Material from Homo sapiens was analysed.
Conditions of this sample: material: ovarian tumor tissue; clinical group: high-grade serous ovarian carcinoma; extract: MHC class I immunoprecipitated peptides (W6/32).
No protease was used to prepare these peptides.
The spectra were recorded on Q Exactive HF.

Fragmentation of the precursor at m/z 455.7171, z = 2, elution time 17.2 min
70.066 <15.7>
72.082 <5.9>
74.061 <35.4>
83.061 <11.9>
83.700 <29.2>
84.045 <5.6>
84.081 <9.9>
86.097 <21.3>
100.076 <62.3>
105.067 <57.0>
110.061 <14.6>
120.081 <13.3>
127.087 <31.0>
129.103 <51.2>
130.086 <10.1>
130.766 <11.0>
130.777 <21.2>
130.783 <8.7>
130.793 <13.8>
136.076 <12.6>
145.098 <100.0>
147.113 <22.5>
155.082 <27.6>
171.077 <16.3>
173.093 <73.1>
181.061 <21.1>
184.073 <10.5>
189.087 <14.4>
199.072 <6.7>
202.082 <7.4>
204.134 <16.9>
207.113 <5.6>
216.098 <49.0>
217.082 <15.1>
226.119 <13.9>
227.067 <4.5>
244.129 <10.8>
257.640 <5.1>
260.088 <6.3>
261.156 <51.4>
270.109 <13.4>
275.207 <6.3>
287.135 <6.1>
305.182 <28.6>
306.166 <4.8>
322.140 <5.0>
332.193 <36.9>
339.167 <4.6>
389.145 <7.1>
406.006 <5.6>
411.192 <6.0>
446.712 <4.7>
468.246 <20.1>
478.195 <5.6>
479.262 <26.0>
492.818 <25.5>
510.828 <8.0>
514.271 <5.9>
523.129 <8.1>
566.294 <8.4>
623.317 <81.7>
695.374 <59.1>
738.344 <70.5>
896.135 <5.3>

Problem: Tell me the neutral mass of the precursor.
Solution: The neutral mass is 909.420 Da, from (m/z − 1.00728) × 2.

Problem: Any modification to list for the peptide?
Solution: No reportable modification.

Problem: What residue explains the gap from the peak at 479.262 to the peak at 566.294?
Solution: Taking the difference yields 87.032, in agreement with serine (S), residue mass 87.032.

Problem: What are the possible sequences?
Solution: ATDGSFANK
Probability: 99%

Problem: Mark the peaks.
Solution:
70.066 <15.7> unassigned
72.082 <5.9> unassigned
74.061 <35.4> Imm-T
83.061 <11.9> unassigned
83.700 <29.2> unassigned
84.045 <5.6> unassigned
84.081 <9.9> Imm-K-NH3
86.097 <21.3> unassigned
100.076 <62.3> unassigned
105.067 <57.0> unassigned
110.061 <14.6> unassigned
120.081 <13.3> Imm-F
127.087 <31.0> unassigned
129.103 <51.2> y1-H2O
130.086 <10.1> y1-NH3
130.766 <11.0> unassigned
130.777 <21.2> unassigned
130.783 <8.7> unassigned
130.793 <13.8> unassigned
136.076 <12.6> unassigned
145.098 <100.0> a2
147.113 <22.5> y1
155.082 <27.6> b2-H2O
171.077 <16.3> unassigned
173.093 <73.1> b2
181.061 <21.1> unassigned
184.073 <10.5> unassigned
189.087 <14.4> internal TD-CO
199.072 <6.7> internal TD-H2O
202.082 <7.4> unassigned
204.134 <16.9> unassigned
207.113 <5.6> unassigned
216.098 <49.0> unassigned
217.082 <15.1> internal TD
226.119 <13.9> unassigned
227.067 <4.5> unassigned
244.129 <10.8> y2-NH3
257.640 <5.1> unassigned
260.088 <6.3> internal DGS
261.156 <51.4> y2
270.109 <13.4> b3-H2O
275.207 <6.3> unassigned
287.135 <6.1> unassigned
305.182 <28.6> unassigned
306.166 <4.8> unassigned
322.140 <5.0> unassigned
332.193 <36.9> y3
339.167 <4.6> unassigned
389.145 <7.1> unassigned
406.006 <5.6> unassigned
411.192 <6.0> y8-H2O 2+
446.712 <4.7> precursor-H2O 2+
468.246 <20.1> unassigned
478.195 <5.6> unassigned
479.262 <26.0> y4
492.818 <25.5> unassigned
510.828 <8.0> unassigned
514.271 <5.9> unassigned
523.129 <8.1> unassigned
566.294 <8.4> y5
623.317 <81.7> y6
695.374 <59.1> unassigned
738.344 <70.5> y7
896.135 <5.3> unassigned

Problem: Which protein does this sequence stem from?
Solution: Myomegalin (PDE4DIP, Q5VU43), residues 2167 to 2175.

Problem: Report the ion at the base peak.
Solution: At m/z 145.098 the ion is a2, which denotes the first 2 residues (AT), charge 1+, minus CO.

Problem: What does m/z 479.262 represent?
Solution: The annotation at m/z 479.262 is y4, which stands for the last 4 residues (FANK), charge 1+.

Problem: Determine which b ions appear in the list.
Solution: b2.